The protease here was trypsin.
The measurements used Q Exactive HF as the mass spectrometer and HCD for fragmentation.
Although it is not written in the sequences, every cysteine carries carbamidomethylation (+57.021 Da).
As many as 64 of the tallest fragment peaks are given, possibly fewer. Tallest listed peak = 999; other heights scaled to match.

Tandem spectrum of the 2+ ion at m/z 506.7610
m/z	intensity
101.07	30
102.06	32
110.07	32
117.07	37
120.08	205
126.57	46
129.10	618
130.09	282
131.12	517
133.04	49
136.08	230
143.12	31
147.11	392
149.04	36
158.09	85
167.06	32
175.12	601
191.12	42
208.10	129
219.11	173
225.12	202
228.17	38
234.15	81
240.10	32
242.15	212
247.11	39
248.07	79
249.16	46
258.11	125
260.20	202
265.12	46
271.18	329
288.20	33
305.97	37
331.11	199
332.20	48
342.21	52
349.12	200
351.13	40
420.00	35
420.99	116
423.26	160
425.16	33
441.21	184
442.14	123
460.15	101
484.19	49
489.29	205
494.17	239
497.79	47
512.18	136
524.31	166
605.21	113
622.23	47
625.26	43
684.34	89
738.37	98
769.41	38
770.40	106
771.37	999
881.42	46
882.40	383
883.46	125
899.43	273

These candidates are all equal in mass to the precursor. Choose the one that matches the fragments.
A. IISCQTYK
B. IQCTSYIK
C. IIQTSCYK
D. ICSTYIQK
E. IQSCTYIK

Select E (IQSCTYIK). b and y ions matched in the spectrum: 2 for A, 6 for B, 2 for C, 3 for D and 8 for E.

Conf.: 99%
Peak assignments: imm Q = 101.07, y1-H2O = 129.10, y1-NH3 = 130.09, imm C(cam) = 133.04, imm Y = 136.08, y1 = 147.11, b2-NH3 = 225.12, b2 = 242.15, y2 = 260.20, internal SCT-H2O = 331.11, internal SCT = 349.12, y3 = 423.26, y7-H2O++ = 441.21, internal SCTY = 512.18, y4 = 524.31, y5 = 684.34, y6 = 771.37, y7-H2O = 881.42, y7-NH3 = 882.40, y7 = 899.43